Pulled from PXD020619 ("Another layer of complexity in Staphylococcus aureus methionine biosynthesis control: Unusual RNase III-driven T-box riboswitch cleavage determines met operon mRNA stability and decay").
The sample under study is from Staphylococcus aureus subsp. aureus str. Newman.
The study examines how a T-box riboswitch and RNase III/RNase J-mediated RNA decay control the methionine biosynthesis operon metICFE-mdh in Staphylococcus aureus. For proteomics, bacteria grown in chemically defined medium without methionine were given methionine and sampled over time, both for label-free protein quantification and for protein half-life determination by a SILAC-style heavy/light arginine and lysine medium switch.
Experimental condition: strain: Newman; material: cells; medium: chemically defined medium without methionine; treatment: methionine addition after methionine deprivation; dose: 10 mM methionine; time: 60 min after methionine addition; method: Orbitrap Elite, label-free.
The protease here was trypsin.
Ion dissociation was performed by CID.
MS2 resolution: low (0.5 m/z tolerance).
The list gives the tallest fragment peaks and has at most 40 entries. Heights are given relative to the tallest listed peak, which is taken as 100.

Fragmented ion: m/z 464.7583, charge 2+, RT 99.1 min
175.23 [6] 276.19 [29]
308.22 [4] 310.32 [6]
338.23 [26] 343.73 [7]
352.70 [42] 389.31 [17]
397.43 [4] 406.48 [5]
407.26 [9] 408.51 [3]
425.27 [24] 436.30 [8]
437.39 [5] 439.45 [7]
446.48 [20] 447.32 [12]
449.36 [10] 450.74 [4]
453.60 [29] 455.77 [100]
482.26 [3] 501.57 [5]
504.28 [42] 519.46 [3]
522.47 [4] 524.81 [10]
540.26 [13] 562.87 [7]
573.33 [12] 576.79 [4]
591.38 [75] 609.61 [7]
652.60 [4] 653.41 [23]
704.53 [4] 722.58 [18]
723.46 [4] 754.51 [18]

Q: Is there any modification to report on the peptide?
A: Yes. What should be reported: cyclisation to pyroglutamate on the N-terminus.

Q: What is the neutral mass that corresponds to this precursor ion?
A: A neutral mass of 927.502 Da follows from (m/z − 1.00728) × 2.

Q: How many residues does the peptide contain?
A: 8 residues.

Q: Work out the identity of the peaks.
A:
| m/z | ion |
|---|---|
| 175.23 | y1 |
| 276.19 | y2 |
| 389.31 | y3 |
| 504.28 | y4 |
| 591.38 | y5 |
| 704.53 | y6 |
| 352.70 | y6 2+ |
| 338.23 | b3 |
| 425.27 | b4 |
| 540.26 | b5 |
| 653.41 | b6 |
| 754.51 | b7 |
| 573.33 | y5-H2O |
| 407.26 | b4-H2O |
| 310.32 | a3 |
| 455.77 | precursor-H2O 2+ |

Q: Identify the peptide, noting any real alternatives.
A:
- (pyro)-QILSDLTR (prob. 99%)

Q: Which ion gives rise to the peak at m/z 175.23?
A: m/z 175.23 is identified as y1, representing the last residue (R), charge 1+.

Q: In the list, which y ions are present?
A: y1, y2, y3, y4, y5 and y6.

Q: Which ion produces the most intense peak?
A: m/z 455.77 is identified as precursor-H2O 2+, representing the whole peptide after loss of water.